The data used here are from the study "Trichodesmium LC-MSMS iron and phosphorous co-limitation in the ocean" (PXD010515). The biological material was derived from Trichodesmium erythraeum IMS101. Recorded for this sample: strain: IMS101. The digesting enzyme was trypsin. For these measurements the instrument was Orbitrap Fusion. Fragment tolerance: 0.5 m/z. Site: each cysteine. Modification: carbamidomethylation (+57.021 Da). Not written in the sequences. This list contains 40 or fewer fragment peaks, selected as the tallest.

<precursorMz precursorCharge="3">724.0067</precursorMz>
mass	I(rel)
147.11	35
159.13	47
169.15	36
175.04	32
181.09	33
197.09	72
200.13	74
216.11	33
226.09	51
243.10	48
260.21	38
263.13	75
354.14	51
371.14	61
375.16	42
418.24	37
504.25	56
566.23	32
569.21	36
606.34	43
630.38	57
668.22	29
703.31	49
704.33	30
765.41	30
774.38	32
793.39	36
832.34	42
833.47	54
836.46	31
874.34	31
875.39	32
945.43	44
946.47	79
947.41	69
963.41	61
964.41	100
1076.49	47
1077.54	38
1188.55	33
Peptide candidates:
- NLFTGSEPTSQSQNLDFER, highly likely, 90%
Mods: none
Calculated monoisotopic mass: 2168.9974 Da
Intensity explained: 14%
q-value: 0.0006
Protein match: GCN5-related N-acetyltransferase (Tery_1640, Q115B0)
Location: 6-24
Species: Trichodesmium erythraeum
Ions assigned:
175.04: y1+
200.13: a2+
375.16: b3+
566.23: y4+
569.21: y9++
793.39: y6+